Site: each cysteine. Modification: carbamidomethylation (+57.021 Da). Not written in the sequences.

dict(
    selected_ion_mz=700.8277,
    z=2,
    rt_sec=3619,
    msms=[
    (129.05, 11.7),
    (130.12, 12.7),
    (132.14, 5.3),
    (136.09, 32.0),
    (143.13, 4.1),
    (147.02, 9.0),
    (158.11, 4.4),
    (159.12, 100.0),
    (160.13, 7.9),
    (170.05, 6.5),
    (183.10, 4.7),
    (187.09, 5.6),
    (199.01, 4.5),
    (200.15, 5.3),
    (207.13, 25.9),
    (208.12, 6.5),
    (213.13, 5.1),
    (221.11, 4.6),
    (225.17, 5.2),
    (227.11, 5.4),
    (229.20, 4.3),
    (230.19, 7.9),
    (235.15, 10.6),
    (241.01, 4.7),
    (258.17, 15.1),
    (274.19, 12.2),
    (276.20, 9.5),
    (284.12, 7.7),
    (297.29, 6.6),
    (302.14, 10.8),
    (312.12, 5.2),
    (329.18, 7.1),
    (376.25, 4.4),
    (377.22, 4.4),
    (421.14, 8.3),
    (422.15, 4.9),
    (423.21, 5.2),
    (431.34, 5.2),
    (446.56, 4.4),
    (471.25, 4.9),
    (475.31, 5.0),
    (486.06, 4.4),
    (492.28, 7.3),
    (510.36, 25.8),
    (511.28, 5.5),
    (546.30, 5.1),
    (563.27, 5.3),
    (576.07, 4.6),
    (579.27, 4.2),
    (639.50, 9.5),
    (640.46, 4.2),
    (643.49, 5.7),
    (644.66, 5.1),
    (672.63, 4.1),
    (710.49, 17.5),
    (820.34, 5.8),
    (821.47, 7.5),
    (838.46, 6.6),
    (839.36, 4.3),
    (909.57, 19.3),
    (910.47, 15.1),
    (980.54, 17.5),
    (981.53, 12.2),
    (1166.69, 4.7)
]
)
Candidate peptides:
1. AYWAAQAESFEK | confident
Mods: none
Formula: C65H89N15O20
Theoretical neutral mass: 1399.6408 Da
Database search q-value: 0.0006
Source protein: glucan 1,3-beta-glucosidase (FOXG_10041, A0A0J9WPR1)
Position in protein: 348-359
Species: Fusarium oxysporum
Observed mass: 1399.641 Da
What each peak is: [(147.02, "y1"), (276.20, "y2"), (423.21, "y3"), (510.36, "y4"), (639.50, "y5"), (710.49, "y6"), (838.46, "y7"), (909.57, "y8"), (980.54, "y9"), (1166.69, "y10"), (235.15, "b2"), (421.14, "b3"), (563.27, "b5"), (129.05, "y1-H2O"), (130.12, "y1-NH3"), (258.17, "y2-H2O"), (821.47, "y7-NH3"), (207.13, "a2"), (136.09, "Imm-Y"), (159.12, "Imm-W"), (511.28, "y4 iso1"), (640.46, "y5 iso1"), (839.36, "y7 iso1"), (981.53, "y9 iso1")]

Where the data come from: Sample source (organism): Fusarium oxysporum f. sp. lycopersici 4287. The sample: strain: 4287; extract: secreted proteins, 3 kDa cutoff concentrate, in-gel trypsin digest. enzyme=trypsin. Measured on LTQ Orbitrap Elite. Fragment m/z values are accurate only to about 0.5.